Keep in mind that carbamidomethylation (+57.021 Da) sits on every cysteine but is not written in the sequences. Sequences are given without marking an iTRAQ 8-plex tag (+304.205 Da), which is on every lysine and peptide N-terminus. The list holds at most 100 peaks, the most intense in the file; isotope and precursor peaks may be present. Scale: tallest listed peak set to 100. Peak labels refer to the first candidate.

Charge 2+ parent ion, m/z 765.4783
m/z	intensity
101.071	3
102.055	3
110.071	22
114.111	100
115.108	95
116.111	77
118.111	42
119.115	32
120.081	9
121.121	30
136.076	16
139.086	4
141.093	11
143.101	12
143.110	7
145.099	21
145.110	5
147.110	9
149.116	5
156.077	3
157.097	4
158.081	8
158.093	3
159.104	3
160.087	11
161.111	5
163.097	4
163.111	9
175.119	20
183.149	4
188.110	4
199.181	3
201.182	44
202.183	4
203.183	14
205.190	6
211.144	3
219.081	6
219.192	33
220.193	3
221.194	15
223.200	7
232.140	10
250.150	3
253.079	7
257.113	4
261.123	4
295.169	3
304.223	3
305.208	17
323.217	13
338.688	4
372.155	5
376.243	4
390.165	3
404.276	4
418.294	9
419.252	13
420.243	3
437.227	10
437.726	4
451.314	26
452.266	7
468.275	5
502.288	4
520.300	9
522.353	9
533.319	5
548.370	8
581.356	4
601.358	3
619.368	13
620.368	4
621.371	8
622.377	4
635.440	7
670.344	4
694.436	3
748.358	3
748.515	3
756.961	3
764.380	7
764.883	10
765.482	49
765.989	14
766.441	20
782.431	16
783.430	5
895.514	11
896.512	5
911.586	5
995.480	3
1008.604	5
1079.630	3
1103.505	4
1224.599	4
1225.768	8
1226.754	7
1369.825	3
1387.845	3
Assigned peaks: reporter ion (114.11), reporter ion (115.11), reporter ion (116.11), reporter ion (118.11), reporter ion (119.12), reporter ion (121.12), imm(Y) (136.08), b1 (419.25), y1 (451.31), b2-H2O (502.29), b2 (520.30), y2 (522.35), b3-H2O (601.36), b3 (619.37), b3+i (620.37), y3 (635.44), y4 (748.52), precursor-NH3(2+) (756.96), b4 (782.43), b4+i (783.43), b5 (895.51), b5+i (896.51), y5 (911.59), b6 (1008.60), b7 (1079.63)
Proposed sequence: NTVYILAK
Estimated confidence: 0.99
Close rivals: none close
Elemental formula: C57[13C]14H120N16[15N]2O18 | Backbone bonds with an ion: 7 of 7 | Source protein: Uricase (C7M84_018753, A0A3R7QCL2) | Residues: 64-71 | Taxon: Penaeus vannamei | Neutral mass: 1528.942 Da | Stretches of unproven order: none

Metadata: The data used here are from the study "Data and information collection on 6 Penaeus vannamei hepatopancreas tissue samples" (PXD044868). The sample was sourced from Penaeus vannamei. Conditions of this sample: material: hepatopancreas; treatment: white spot syndrome virus infection; time: 12 h post infection. Proteins were digested with trypsin. The instrument used was Q Exactive HF.